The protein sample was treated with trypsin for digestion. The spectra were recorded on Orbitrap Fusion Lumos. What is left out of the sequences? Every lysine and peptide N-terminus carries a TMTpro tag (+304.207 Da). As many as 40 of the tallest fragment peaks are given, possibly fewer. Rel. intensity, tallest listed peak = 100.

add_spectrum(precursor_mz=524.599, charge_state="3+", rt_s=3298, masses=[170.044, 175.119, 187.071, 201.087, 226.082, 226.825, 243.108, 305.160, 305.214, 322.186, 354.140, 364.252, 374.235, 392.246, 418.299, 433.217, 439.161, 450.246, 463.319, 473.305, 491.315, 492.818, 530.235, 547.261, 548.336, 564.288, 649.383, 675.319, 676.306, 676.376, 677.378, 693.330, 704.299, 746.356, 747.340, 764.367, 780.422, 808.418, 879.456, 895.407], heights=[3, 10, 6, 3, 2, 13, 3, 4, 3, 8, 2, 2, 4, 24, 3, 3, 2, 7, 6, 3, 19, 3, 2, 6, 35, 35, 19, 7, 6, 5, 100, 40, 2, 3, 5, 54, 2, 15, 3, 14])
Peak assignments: 175.119: y1, 322.186: y2, 450.246: y3, 564.288: y4, 693.330: y5, 764.367: y6, 895.407: y7, 392.246: b1, 491.315: b2, 548.336: b3, 677.378: b4, 808.418: b5, 879.456: b6, 305.160: y2-NH3, 433.217: y3-NH3, 547.261: y4-NH3, 675.319: y5-H2O, 676.306: y5-NH3, 746.356: y6-H2O, 747.340: y6-NH3, 473.305: b2-H2O, 364.252: a1, 463.319: a2, 649.383: a4, 780.422: a5, 187.071: internal GE, 201.087: internal AE, 243.108: internal NQ, 305.214: cleaved tag
Assignment: SVGEMAENQFR
Confidence: very high, 99%
Calculated mass: 1570.7734 Da
Matched intensity: 91%
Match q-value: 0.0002
Observed mass: 1570.775 Da
Order taken from the database: none